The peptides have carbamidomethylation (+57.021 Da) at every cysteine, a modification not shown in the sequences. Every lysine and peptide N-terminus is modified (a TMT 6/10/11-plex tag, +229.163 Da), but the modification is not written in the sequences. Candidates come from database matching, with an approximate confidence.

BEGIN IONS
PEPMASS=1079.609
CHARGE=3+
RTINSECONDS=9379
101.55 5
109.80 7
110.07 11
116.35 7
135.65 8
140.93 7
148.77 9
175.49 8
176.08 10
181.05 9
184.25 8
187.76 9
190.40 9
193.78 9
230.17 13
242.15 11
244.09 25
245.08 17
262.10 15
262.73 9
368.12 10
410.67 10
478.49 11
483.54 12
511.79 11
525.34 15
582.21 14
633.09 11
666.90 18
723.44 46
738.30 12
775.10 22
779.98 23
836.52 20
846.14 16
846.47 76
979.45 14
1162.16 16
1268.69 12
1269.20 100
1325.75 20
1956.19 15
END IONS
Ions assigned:
110.07	Imm-H
230.17	intact tag
242.15	int. LQ
244.09	y2-H2O
245.08	y2-NH3
262.10	y2
368.12	int. HDD
525.34	b5++
666.90	b8++
723.44	b9++
779.98	b10++
836.52	b11++
1162.16	b17++
1269.20	b19++
1325.75	b20++
1956.19	b14
Interpretation: KVVTYPGELLLQGVHDDVDIVLLQD
Confidence: 90%
Monoisotopic mass: 3235.8110 Da | Backbone bonds with an ion: 10 of 24 | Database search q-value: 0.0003 | From protein: Costars family protein ABRACL (ABRACL, A0ABI7X2B7) | Position in protein: 105-129 | Precursor neutral mass: 3235.805 Da | Residues the ladder does not order: K1-Y5, P6-E8, Q12-V14, H15-D17, V18-D19, V21-L23, Q24-D25

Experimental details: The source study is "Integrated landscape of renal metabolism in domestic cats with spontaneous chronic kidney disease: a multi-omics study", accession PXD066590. Origin (species): Felis catus. The study profiles metabolic reprogramming in the kidneys of domestic cats with spontaneous chronic kidney disease, comparing healthy controls, early-stage (IRIS 1/2) and late-stage (IRIS 3/4) CKD. Renal cortex and medulla proteomes were measured with TMT 6-plex multiplexing, with pooled reference channels in every set, alongside serum metabolomics and tissue RNA-seq. Sample conditions: material: kidney cortex. Proteins were digested with trypsin. Tandem mass spectra were obtained on Orbitrap Fusion Lumos.